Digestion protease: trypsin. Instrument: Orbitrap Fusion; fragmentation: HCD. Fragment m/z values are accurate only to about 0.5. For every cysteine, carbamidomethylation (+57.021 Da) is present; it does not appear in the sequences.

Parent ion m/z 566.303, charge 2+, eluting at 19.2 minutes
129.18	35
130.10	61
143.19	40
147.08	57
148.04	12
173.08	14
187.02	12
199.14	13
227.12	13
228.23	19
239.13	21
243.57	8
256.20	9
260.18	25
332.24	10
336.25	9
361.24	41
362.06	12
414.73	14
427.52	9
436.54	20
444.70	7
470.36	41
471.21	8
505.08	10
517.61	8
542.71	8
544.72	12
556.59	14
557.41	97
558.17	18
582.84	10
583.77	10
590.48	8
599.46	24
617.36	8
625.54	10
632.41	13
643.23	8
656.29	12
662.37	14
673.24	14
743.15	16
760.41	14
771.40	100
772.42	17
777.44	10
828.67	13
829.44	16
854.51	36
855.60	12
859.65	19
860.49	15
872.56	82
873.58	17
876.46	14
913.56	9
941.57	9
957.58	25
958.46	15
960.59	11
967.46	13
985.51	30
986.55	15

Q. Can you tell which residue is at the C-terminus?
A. Lysine, symbol K.

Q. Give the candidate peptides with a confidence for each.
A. VRVDEGDTIK
Confidence in the match: 99%

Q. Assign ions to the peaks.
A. y1 147.08 | y2 260.18 | y3 361.24 | y6 662.37 | y7 777.44 | y8 876.46 | b2 256.20 | b4 470.36 | b5 599.46 | b6 656.29 | b7 771.40 | b8 872.56 | b9 985.51 | y1-H2O 129.18 | y1-NH3 130.10 | b2-NH3 239.13 | b8-H2O 854.51 | b9-H2O 967.46 | a2 228.23 | precursor-H2O(2+) 557.41 | y3 isotope 362.06 | b4 isotope 471.21 | b7 isotope 772.42 | b8-H2O isotope 855.60 | b8 isotope 873.58 | b9 isotope 986.55

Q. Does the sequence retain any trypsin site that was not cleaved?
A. Total missed: 1 (after R2).

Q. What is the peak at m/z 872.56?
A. The peak at m/z 872.56 comes from b8, that is, the first 8 residues (VRVDEGDT), charge 1+.

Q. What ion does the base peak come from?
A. m/z 771.40 represents b7, namely the first 7 residues (VRVDEGD), charge 1+.

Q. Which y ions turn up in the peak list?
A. y1, y2, y3, y6, y7 and y8.